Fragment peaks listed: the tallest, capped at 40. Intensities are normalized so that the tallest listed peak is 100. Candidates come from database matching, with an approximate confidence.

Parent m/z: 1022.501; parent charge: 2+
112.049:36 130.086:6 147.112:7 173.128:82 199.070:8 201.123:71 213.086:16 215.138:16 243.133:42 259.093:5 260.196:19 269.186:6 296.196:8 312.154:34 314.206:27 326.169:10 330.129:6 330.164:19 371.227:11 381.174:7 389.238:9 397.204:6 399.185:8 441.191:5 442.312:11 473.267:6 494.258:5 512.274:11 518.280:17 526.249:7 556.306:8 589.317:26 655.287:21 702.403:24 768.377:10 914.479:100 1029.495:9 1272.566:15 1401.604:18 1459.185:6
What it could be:
  SIIESLEDQDPDLAEEIK (very high)
Modifications: none; Chemical formula: C87H142N20O36; Calculated monoisotopic mass: 2042.9896 Da; Matched intensity: 79%; Backbone bonds with an ion: 9 of 17; Protein match: Flagellar motor switch protein FliG (HMPREF9195_02249, A0AA87TE21); Residues: 233-250; Neutral mass: 2042.987 Da
Assignments:
ion	m/z
y1+	147.112
y2+	260.196
y3+	389.238
y4+	518.280
y5+	589.317
y6+	702.403
y8+	914.479
b2+	201.123
b3+	314.206
y1-NH3+	130.086
y3-H2O+	371.227
b3-H2O+	296.196
b5-H2O+	512.274
a2+	173.128
int. DP	213.086
int. IE-CO	215.138
int. IE	243.133
int. EE	259.093
int. IES-H2O	312.154
int. PDL	326.169
int. AEE	330.129
int. IES	330.164
int. PDLA	397.204
int. PDLAE	526.249
int. PDLAEE	655.287

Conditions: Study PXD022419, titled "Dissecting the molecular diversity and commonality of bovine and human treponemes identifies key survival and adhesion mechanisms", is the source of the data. Experimental condition: material: cell pellet. Proteins were digested with trypsin. Instrument for these spectra: Q Exactive.